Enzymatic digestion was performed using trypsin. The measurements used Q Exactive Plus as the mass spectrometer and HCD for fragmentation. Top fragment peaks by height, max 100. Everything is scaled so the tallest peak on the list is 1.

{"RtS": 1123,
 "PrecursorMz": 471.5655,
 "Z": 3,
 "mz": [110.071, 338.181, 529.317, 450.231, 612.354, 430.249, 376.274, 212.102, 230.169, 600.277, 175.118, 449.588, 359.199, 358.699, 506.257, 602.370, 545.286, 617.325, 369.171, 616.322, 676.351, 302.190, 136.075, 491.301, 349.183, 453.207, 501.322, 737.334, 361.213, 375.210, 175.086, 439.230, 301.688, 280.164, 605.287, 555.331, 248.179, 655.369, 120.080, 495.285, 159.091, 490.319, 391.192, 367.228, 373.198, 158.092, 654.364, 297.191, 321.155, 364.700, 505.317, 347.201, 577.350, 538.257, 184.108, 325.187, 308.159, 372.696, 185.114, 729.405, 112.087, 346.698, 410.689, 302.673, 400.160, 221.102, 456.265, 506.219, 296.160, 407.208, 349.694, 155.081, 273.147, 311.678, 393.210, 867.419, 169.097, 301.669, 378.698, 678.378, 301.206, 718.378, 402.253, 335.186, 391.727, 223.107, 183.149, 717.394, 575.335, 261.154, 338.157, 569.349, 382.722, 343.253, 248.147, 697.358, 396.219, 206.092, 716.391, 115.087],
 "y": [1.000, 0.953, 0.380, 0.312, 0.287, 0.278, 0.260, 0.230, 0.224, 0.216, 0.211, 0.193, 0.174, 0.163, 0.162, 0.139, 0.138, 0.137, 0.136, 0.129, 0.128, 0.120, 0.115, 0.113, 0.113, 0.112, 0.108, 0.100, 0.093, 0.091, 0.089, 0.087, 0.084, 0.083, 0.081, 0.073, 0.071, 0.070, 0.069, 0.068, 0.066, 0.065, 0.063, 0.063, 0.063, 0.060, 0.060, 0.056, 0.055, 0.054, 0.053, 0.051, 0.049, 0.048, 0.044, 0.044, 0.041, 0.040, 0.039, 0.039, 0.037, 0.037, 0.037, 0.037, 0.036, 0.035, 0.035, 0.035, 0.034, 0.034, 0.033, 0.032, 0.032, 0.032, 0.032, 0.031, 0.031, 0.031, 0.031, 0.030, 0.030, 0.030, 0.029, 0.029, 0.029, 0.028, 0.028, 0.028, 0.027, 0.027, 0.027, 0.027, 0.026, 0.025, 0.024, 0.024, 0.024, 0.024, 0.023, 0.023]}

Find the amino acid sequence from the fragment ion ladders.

Precursor m/z 471.5655, charge 3+, neutral mass 1411.675 Da.

In the y series, reading runs from the C-terminus and begins at water plus a proton (19.018):
y1 175.118: +156.100 = R
y2 338.181: +163.063 = Y
y3 453.207: +115.026 = D
y4 600.277: +147.070 = F
y5 737.334: +137.057 = H
Going from the last y ion to the whole peptide (MH+): 675.35 = an unassigned stretch

With a proton (1.007) as the starting point, the b ladder from the N-terminus reads:
b2 430.249: +429.242 = a gap that fits A + E, after taking off the terminal +229.16 (order open)
b3 529.317: +99.068 = V
b4 676.351: +147.034 = M(+15.99)

That gives [429.242]VM[Oxidation]HFDYR; these steps do not settle the rest.

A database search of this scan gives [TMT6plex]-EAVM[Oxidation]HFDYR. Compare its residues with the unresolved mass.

429.242 = [TMT6plex]-EA (calculated 429.243)
Peptide mass: 1411.676 Da (calculated).

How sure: 0.98
Peak assignments:
175.118  y1
338.181  y2
453.207  y3
600.277  y4
737.334  y5
369.171  y5++
430.249  b2
529.317  b3
676.351  b4
407.208  b5++
538.257  b7++
158.092  y1-NH3
321.155  y2-NH3
612.354  b4-CH4SO
402.253  a2
501.322  a3
450.231  p-CH4SO+++
400.160  int(HFD)
110.071  imm(H)
112.087  imm(R-NH3)
120.080  imm(F)
136.075  imm(Y)
230.169  cleaved tag